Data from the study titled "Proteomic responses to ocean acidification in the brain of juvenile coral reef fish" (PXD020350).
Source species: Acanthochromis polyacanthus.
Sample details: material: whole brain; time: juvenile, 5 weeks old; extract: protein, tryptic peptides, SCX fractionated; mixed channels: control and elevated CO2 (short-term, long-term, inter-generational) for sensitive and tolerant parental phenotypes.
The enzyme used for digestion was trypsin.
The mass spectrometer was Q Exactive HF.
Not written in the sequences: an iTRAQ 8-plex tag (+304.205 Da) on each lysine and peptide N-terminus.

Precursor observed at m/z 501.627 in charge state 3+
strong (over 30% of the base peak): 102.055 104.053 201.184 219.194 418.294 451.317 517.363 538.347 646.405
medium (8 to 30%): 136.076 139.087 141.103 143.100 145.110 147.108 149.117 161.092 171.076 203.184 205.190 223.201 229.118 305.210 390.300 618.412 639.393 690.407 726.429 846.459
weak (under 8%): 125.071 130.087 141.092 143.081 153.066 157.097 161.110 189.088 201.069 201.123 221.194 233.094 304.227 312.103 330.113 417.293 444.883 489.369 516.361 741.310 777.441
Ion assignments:
451.317 y1
538.347 y2
639.393 y3
726.429 y4
418.294 b1
517.363 b2
646.405 b3
777.441 b4
846.459 b5-H2O
390.300 a1
489.369 a2
618.412 a3
201.123 int(VE-CO)
229.118 int(VE)
102.055 Imm-E
104.053 Imm-M
305.210 tag ion
Peptide call: IVEMSTSK [99%]
PTMs: only the fixed ones
Chemical formula: C51[13C]14H115N15[15N]2O20S
Theoretical neutral mass: 1501.8635 Da
Cleavages seen: 7 of 7
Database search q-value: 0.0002
Order not fixed by the main ion series: none